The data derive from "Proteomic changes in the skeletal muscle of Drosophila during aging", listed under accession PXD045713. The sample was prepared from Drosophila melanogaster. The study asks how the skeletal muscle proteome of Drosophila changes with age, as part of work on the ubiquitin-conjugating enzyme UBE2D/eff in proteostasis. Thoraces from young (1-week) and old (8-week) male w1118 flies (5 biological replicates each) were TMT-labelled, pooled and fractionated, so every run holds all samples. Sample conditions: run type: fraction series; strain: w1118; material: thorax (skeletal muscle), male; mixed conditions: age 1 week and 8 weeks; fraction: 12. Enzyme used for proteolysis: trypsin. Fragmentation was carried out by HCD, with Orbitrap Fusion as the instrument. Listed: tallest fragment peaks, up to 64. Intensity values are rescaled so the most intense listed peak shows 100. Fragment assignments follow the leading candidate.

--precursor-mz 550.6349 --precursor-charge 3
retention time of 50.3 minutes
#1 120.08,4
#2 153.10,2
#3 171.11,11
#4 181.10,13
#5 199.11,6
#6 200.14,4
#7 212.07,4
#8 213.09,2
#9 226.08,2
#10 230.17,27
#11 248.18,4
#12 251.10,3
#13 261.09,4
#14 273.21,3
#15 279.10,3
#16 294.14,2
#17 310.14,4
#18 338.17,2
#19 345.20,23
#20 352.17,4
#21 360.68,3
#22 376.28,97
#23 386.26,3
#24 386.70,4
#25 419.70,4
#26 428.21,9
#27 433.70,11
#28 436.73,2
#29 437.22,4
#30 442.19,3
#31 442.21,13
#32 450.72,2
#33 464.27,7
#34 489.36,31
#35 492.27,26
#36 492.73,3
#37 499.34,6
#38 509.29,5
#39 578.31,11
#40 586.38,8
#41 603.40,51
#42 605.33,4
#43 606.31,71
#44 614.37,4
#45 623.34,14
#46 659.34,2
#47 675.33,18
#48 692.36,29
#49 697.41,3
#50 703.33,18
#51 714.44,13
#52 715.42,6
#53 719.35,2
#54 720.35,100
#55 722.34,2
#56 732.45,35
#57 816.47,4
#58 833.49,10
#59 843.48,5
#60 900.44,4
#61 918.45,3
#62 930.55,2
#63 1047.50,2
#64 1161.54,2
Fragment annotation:
- 376.28: y1
- 489.36: y2
- 603.40: y3
- 732.45: y4
- 833.49: y5
- 930.55: y6
- 345.20: b1
- 492.27: b2
- 606.31: b3
- 720.35: b4
- 918.45: b6
- 1047.50: b7
- 1161.54: b8
- 586.38: y3-NH3
- 714.44: y4-H2O
- 715.42: y4-NH3
- 816.47: y5-NH3
- 703.33: b4-NH3
- 900.44: b6-H2O
- 464.27: a2
- 578.31: a3
- 692.36: a4
- 171.11: internal PT-CO
- 181.10: internal PT-H2O
- 199.11: internal PT
- 442.19: internal NPTE
- 120.08: imm(F)
- 230.17: whole tag
Best hit: [TMT6plex]-DFNNPTENIK[TMT6plex] - 99%
Precursor mass error: +0.1 ppm
Matched intensity: 79%
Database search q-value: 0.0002